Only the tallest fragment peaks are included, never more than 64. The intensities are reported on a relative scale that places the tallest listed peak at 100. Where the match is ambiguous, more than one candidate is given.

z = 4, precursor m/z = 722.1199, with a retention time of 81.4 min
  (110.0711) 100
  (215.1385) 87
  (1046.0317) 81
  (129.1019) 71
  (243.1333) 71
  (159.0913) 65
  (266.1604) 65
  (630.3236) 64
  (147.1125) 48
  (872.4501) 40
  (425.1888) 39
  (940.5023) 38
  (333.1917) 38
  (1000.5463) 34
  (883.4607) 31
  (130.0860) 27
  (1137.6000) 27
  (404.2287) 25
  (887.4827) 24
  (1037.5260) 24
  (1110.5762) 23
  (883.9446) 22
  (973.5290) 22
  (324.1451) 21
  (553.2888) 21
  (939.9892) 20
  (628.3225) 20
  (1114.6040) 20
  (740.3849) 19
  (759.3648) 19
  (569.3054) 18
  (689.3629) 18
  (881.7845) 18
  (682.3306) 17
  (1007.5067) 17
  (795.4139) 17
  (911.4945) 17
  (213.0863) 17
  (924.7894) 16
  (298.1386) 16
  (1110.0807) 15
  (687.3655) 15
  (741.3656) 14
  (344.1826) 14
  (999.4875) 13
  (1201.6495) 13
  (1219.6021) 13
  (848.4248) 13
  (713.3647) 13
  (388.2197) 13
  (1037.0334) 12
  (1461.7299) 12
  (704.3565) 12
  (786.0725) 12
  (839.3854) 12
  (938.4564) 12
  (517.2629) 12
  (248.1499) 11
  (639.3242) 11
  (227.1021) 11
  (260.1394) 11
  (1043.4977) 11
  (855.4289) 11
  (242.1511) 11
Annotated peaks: 147.11 y1, 333.19 y2, 404.23 y3, 630.32 y5, 759.36 y6, 872.45 y7, 1000.55 y8, 1137.60 y9, 569.31 y9 2+, 740.38 y12 2+, 939.99 y16 2+, 1046.03 y18 2+, 1110.08 y19 2+, 786.07 y20 3+, 881.78 y22 3+, 924.79 y23 3+, 243.13 b2, 344.18 b3, 795.41 b6, 129.10 y1-H2O, 130.09 y1-NH3, 855.43 y7-NH3, 1037.03 y18-H2O 2+, 1037.53 y18-NH3 2+, 215.14 a2, 213.09 int PD, 227.10 int EP, 266.16 int HK, 298.14 int PEA, 324.15 int WH, 553.29 int TWHK, 110.07 immonium H, 159.09 immonium W, 1110.58 y19 2+ 13C
Possible sequences:
1) IETWHKPDLGTQENVHKLEPEAWK (prob. 0.99)
Modified residues: none | Elemental formula: C131H197N35O39 | Calculated mass: 2884.4508 Da | Precursor mass error: -0.1 ppm | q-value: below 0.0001 | From protein: Phosphatidylinositol transfer protein alpha isoform (Pitpna, P53810) | Organism: Mus musculus

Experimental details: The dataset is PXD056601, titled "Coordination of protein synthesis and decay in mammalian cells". In terms of species, the sample is from Mus musculus. Enzyme: trypsin. Peptides were fragmented with HCD and the spectra were recorded on Orbitrap Exploris 480.